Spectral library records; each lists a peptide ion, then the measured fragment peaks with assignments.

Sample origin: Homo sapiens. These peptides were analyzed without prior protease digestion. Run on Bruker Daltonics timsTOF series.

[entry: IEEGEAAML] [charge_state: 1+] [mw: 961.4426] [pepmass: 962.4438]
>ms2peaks
mz:258.099 int:9 | mz:274.122 int:8 = internal AAM | mz:298.096 int:4 | mz:323.130 int:5 | mz:329.139 int:13 = internal GEAA
mz:341.133 int:5 | mz:369.135 int:15 | mz:372.168 int:5 = b3+ | mz:385.200 int:5 | mz:387.150 int:13 = internal EGEA
mz:412.179 int:7 | mz:413.182 int:8 | mz:427.142 int:8 | mz:429.193 int:9 = b4+ | mz:440.173 int:4
mz:441.176 int:11 | mz:445.151 int:9 = internal EEGE | mz:458.184 int:31 | mz:460.185 int:5 | mz:471.165 int:5
mz:479.216 int:6 | mz:488.196 int:6 | mz:498.181 int:8 | mz:500.232 int:14 | mz:513.205 int:8
mz:516.183 int:14 | mz:524.212 int:5 | mz:530.240 int:10 = a5+ | mz:553.258 int:8 | mz:558.233 int:29 = b5+
mz:569.217 int:15 | mz:571.263 int:28 | mz:583.258 int:13 | mz:584.249 int:7 | mz:587.225 int:40
mz:589.231 int:27 | mz:591.277 int:4 = y6+ | mz:596.245 int:5 | mz:601.275 int:18 = a6+ | mz:611.260 int:12 = b6-H2O+
mz:617.292 int:4 | mz:626.230 int:9 | mz:629.269 int:44 = b6+ | mz:639.276 int:6 | mz:642.268 int:5
mz:645.252 int:5 | mz:655.287 int:17 | mz:667.296 int:20 | mz:672.310 int:45 = a7+ | mz:682.300 int:31 = b7-H2O+
mz:700.309 int:100 = b7+ | mz:715.291 int:9 | mz:718.263 int:30 | mz:720.311 int:19 = y7+ | mz:732.286 int:5
mz:738.325 int:10 | mz:755.354 int:6 | mz:757.353 int:6 | mz:760.316 int:10 | mz:803.351 int:5 = a8+
mz:813.357 int:23 = b8-H2O+ | mz:831.353 int:51 = b8+ | mz:846.429 int:5 | mz:944.456 int:5
//
Estimated probability: 0.99

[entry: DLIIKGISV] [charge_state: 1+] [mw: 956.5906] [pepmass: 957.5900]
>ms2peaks
mz:229.112 int:4 = b2+ | mz:242.182 int:3 = internal IK | mz:271.206 int:3 | mz:286.143 int:3 | mz:299.198 int:4
mz:324.185 int:3 | mz:327.198 int:5 | mz:341.244 int:3 | mz:342.197 int:45 = b3+ | mz:354.191 int:3
mz:361.122 int:2 | mz:384.298 int:3 | mz:399.226 int:4 | mz:404.244 int:3 | mz:412.297 int:5
mz:413.361 int:2 | mz:414.229 int:7 | mz:422.186 int:2 | mz:434.184 int:5 | mz:455.279 int:28 = b4+
mz:456.290 int:4 = b4+ isotope | mz:462.189 int:2 | mz:469.118 int:4 | mz:497.362 int:2 | mz:503.314 int:67 = y5+
mz:515.279 int:3 | mz:525.370 int:3 | mz:526.381 int:4 | mz:528.274 int:3 | mz:530.230 int:3
mz:532.163 int:3 | mz:536.141 int:2 | mz:548.156 int:4 | mz:553.363 int:2 | mz:566.371 int:3
mz:580.371 int:4 | mz:583.377 int:13 = b5+ | mz:585.378 int:4 | mz:598.390 int:4 = y6-H2O+ | mz:605.378 int:2
mz:612.405 int:3 = a6+ | mz:614.343 int:3 | mz:615.251 int:2 | mz:616.398 int:28 = y6+ | mz:622.380 int:17 = b6-H2O+
mz:624.396 int:2 | mz:639.456 int:4 | mz:640.396 int:100 = b6+ | mz:652.204 int:2 | mz:657.245 int:3
mz:673.182 int:2 | mz:713.309 int:2 | mz:725.490 int:34 = a7+ | mz:727.427 int:7 | mz:727.654 int:2
mz:730.477 int:4 | mz:749.212 int:2 | mz:753.483 int:98 = b7+ | mz:822.490 int:5 = b8-H2O+ | mz:840.513 int:23 = b8+
mz:842.566 int:4 = y8+ | mz:858.539 int:5 | mz:922.027 int:2 | mz:939.592 int:14 = parent-H2O+
//
Estimated probability: 0.99

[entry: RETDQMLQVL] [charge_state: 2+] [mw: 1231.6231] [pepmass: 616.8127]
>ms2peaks
mz:231.165 int:4 = y2+ | mz:237.134 int:3 | mz:237.575 int:4 | mz:242.146 int:3 = internal LQ | mz:339.185 int:3
mz:341.204 int:8 | mz:386.199 int:3 | mz:391.123 int:3 | mz:399.648 int:3 | mz:424.209 int:3
mz:440.245 int:3 | mz:459.686 int:3 | mz:501.713 int:5 | mz:502.221 int:10 = b4+ | mz:506.190 int:4
mz:519.238 int:3 | mz:525.716 int:3 | mz:528.211 int:3 | mz:534.734 int:3 | mz:537.670 int:3
mz:547.256 int:3 | mz:551.765 int:7 | mz:554.242 int:5 | mz:562.342 int:3 | mz:602.313 int:7
mz:607.289 int:5 | mz:614.250 int:3 | mz:627.324 int:3 | mz:630.279 int:28 = b5+ | mz:641.271 int:3
mz:680.268 int:4 | mz:688.369 int:4 | mz:704.341 int:3 | mz:733.316 int:6 = a6+ | mz:744.293 int:5 = b6-NH3+
mz:755.404 int:3 | mz:760.322 int:5 | mz:761.317 int:100 = b6+ | mz:771.164 int:3 | mz:774.422 int:3
mz:777.358 int:3 | mz:787.377 int:3 | mz:815.390 int:10 | mz:823.362 int:4 | mz:840.422 int:5
mz:846.416 int:17 = y7+ | mz:857.391 int:7 = b7-NH3+ | mz:866.175 int:3 | mz:874.401 int:75 = b7+ | mz:881.467 int:4
mz:895.436 int:3 | mz:899.149 int:4 | mz:902.459 int:3 | mz:912.439 int:3 | mz:937.417 int:4
mz:939.390 int:3 | mz:974.474 int:8 = a8+ | mz:986.455 int:3 | mz:1002.464 int:98 = b8+ | mz:1023.587 int:3
mz:1025.518 int:3 | mz:1101.533 int:6 = b9+ | mz:1153.628 int:18 | mz:1173.389 int:3
//
Estimated probability: 0.99